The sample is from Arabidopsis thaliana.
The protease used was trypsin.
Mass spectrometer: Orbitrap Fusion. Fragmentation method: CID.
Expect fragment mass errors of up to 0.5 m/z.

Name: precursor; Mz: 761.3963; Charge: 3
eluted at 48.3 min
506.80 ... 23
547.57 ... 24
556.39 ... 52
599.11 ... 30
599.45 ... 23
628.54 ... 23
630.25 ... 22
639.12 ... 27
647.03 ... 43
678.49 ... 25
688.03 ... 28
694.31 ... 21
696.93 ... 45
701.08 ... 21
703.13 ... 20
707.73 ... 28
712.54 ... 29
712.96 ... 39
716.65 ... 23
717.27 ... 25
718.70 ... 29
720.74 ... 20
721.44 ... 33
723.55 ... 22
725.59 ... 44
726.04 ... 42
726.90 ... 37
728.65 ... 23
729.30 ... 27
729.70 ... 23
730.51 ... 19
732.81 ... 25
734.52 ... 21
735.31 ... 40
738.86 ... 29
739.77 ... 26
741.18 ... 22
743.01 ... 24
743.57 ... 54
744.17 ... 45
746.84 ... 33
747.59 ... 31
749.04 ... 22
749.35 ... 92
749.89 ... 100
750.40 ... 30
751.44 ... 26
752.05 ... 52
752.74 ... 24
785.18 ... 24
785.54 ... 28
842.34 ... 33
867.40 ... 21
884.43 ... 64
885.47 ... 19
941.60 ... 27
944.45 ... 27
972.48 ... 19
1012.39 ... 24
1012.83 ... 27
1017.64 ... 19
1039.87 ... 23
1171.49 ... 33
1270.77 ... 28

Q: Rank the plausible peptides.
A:
1. TRDLENLVDDVKVSVGNSHGK (99%)

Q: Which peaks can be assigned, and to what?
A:
| m/z | ion |
|---|---|
| 506.80 | y10(2+) |
| 556.39 | y11(2+) |
| 599.11 | y6 |
| 712.96 | b20(3+) |
| 720.74 | y14(2+) |
| 729.30 | b6 |
| 749.89 | b13(2+) |
| 785.18 | y8 |
| 842.34 | b7 or b15(2+) |
| 867.40 | y9-17 |
| 884.43 | y9 |
| 885.47 | y9 M+1 |
| 941.60 | b8 |
| 1012.39 | y10 |
| 1039.87 | b19(2+) |
| 1171.49 | b10 |

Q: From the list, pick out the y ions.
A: y6, y8, y9, y10, y11 and y14.

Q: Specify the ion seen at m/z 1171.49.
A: m/z 1171.49 is assigned as b10, that is, the first 10 residues (TRDLENLVDD), charge 1+.

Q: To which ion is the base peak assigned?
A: m/z 749.89 is due to b13(2+), that is, the first 13 residues (TRDLENLVDDVKV), charge 2+.